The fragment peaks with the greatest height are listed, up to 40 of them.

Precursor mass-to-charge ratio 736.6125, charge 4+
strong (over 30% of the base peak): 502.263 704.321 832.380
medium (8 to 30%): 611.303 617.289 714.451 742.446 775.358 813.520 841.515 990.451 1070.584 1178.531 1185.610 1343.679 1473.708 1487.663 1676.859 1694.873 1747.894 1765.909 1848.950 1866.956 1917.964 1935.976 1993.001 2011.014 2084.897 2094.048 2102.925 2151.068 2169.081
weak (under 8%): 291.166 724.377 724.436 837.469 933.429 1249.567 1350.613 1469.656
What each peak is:
y3 +SGK 291.17
y5 +PN 502.26
y6 +D 617.29
y7 +S 704.32
y8 +A 775.36
y9 +G 832.38
y10 +T 933.43
y11 +G 990.45
y13 +TS 1178.53
y14 +A 1249.57
y15 +T 1350.61
y16 +H 1487.66
y22 2102.93
b7 742.45
b8 +V 841.52
b10 +ND 1070.58
b11 +D 1185.61
b13 +SA 1343.68
b16 +IHT 1694.87
b17 +A 1765.91
b18 +T 1866.96
b20 +SG 2011.01
b22 +TG 2169.08
y16-H2O 1469.66
y22-H2O 2084.90
b7-H2O 724.44
b16-H2O 1676.86
b17-H2O 1747.89
b18-H2O 1848.95
b19-H2O 1935.98
b20-H2O 1993.00
b21-H2O 2094.05
b22-H2O 2151.07
a7 714.45
a8 813.52
Proposed sequence: KGDKLTVVNDDSAIHTATSGTGASDPNSGK, probability 99%
Mods: none | Molecular formula: C120H199N37O49 | Calculated monoisotopic mass: 2942.4217 Da | Precursor error: -0.3 ppm | Share of listed intensity explained: 90% | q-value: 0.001 | Stretches of unproven order: K1-V7, N9-D10, S12-A13, P26-N27, S28-K30

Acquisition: Material from Nitrososphaera viennensis EN76 was analysed. The sample: strain: EN76; material: membrane fraction; medium: freshwater medium with ammonium chloride and pyruvate; setting: continuous bioreactor culture; extract: n-dodecyl-beta-D-maltoside solubilised membrane proteins, gel bands. The proteins underwent trypsin digestion. Instrument = Q Exactive HF. Processing: isotope clusters collapsed and converted to charge 1; other peaks left as measured.